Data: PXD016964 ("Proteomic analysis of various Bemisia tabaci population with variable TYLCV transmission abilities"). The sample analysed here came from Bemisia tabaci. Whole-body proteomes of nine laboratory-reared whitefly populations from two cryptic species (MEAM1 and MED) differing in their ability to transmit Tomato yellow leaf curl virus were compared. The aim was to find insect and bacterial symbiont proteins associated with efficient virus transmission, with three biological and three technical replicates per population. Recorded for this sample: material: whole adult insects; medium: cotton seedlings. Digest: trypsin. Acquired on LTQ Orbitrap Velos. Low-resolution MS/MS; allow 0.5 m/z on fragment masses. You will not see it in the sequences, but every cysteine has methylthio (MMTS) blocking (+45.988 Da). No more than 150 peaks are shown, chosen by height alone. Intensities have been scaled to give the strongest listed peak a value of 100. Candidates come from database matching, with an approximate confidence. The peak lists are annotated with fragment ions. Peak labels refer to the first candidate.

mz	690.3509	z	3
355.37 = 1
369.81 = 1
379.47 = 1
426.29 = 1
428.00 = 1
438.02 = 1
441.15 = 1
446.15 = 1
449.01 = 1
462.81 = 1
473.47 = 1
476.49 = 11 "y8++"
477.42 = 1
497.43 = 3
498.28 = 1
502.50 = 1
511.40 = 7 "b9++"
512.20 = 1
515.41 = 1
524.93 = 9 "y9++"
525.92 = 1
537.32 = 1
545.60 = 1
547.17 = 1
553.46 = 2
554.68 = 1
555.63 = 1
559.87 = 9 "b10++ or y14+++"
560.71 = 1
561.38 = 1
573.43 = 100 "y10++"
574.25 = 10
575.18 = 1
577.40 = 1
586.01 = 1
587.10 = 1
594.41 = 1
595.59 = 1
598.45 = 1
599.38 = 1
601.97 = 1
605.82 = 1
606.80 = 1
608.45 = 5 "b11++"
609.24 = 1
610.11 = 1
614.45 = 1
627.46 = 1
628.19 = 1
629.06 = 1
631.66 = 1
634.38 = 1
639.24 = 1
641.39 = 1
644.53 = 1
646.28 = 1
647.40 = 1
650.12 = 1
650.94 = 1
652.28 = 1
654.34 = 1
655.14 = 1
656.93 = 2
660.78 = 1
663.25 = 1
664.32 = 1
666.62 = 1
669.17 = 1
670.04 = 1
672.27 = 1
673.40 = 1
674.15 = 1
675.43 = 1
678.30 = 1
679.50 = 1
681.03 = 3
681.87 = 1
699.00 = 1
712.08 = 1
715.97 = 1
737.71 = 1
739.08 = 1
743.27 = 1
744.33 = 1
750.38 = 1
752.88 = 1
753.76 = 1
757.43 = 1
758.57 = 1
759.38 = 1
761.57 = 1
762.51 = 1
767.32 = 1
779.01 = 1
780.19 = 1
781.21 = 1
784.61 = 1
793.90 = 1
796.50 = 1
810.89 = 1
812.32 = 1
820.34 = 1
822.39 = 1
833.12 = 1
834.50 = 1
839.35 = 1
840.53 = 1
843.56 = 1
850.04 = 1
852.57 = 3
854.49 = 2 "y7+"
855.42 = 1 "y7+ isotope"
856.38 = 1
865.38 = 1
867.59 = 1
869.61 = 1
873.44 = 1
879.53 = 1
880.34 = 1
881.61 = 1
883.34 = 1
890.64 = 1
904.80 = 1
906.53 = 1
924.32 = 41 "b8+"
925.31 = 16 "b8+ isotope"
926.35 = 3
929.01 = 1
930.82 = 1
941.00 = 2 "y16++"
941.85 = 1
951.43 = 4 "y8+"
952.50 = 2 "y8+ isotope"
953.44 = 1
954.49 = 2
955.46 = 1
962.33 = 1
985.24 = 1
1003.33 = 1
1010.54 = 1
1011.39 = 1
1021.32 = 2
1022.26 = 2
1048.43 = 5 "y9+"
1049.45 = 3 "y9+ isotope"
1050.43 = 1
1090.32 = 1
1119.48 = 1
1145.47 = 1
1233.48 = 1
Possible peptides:
1) GMFGRDPYPPPPPPQFLR, 90%
Formula: C98H141N25O23S
Precursor error: -2.1 ppm
Bond coverage: 5 of 17
Protein: RNA-binding protein lark (BEMITA_LOCUS11338, A0A9P0F5J6)
Protein's organism: Bemisia tabaci
Observed mass: 2068.031 Da
Stretches of unproven order: G1-M2, F3-Y8, P12-R18